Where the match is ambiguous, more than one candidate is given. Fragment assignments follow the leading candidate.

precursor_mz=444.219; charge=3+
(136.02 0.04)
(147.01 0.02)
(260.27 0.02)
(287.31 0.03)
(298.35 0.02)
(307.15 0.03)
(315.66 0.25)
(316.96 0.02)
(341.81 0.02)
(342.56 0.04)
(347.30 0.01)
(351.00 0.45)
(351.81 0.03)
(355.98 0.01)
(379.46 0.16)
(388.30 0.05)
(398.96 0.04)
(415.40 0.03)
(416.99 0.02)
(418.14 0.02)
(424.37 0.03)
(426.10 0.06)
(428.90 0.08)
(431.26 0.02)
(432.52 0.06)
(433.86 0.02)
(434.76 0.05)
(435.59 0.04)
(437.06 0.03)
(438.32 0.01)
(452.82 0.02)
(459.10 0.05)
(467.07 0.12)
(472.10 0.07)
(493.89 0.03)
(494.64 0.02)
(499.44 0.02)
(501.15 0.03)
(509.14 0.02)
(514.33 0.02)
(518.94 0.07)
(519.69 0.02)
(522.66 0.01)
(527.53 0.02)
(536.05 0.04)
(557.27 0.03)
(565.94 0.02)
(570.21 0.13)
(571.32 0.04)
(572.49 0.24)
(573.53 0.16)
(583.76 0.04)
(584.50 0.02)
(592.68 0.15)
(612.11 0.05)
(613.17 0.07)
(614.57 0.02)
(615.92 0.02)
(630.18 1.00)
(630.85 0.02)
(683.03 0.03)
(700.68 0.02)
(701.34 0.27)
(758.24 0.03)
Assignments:
| m/z | ion |
|---|---|
| 260.27 | y2 +LK |
| 388.30 | y3 +Q |
| 459.10 | y4 +A |
| 467.07 | b4 |
| 758.24 | b7 +YAG |
| 379.46 | b7++ |
| 472.10 | b9++ +NA |
| 592.68 | b11++ +QL |
| 315.66 | y6++ or b5++ |
| 351.00 | b6++ or y7++ |
| 630.18 | b5 or y6 |
| 701.34 | y7 or b6 |
| 136.02 | immonium Y |
Leading candidate: HAEEYAGNAQLK, high, 99%
PTMs: none
Share of listed intensity explained: 58%
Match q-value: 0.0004
Protein's organism: Trichococcus patagoniensis
Precursor neutral mass: 1329.635 Da
Order not shown by the fragments: H1-E4, Y5-G7

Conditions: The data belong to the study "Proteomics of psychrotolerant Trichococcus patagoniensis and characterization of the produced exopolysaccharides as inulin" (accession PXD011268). The biological source of the sample is Trichococcus patagoniensis. The sample: strain: DSM 18806T; material: cells; treatment: growth at 30 °C; extract: French press lysate, in-gel tryptic digest; fraction: gel slice c. The digesting enzyme was trypsin. Mass spectrometer LTQ Orbitrap, fragmentation CID. The fragment scans are low resolution (about ±0.5 m/z).